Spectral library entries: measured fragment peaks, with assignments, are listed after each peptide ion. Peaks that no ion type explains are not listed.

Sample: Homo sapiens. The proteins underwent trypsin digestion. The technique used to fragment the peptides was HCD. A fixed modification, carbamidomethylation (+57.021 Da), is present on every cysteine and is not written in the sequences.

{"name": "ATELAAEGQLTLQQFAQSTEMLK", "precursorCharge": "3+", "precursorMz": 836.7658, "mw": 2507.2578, "mzs": [101.072,102.055,120.081,130.087,147.113,155.081,173.093,215.140,257.125,284.124,302.134,415.221,458.263,468.245,486.257,520.280,539.285,557.292,686.335,708.359,819.396,907.460,967.982,984.499,1054.525,1067.541,1085.546,1165.546,1182.587,1293.612,1310.638,1423.716,1524.769,1525.774], "intensities": [122,115,491,185,471,117,113,168,156,486,460,288,100,193,184,143,144,150,102,405,125,999,102,128,807,127,155,189,548,124,310,132,114,170], "assignment": ["imm(Q)","imm(E)","imm(F)","y1-NH3","y1","b2-H2O","b2","int(LT)","int(QQ)","b3-H2O","b3","b4","a5","b5-H2O","b5","y4","b6-H2O","b6","b7","y6","y7-NH3","y8","y17-NH3(2+)","b10","y9","b11-H2O","b11","y10-NH3","y10","y11-NH3","y11","y12","y13","y13 isotope"]}
Confidence: 99%

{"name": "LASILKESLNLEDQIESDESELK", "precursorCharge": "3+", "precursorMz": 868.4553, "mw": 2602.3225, "mzs": [129.104,130.087,147.114,157.135,185.130,200.142,228.136,244.095,254.151,272.162,385.244,656.391,720.344,807.382,862.445,936.422,1049.512,1069.633,1177.570,1292.599], "intensities": [161,106,192,75,147,67,72,77,85,80,85,92,170,448,113,999,364,140,184,169], "assignment": ["y1-H2O","y1-NH3","y1","a2","b2","int(LN-CO)","int(LN)","int(DQ)","b3-H2O","b3","b4","b12(2+)","y6","y7","precursor-H2O(3+)","y8","y9","b10","y10","y11"]}
Confidence: 99%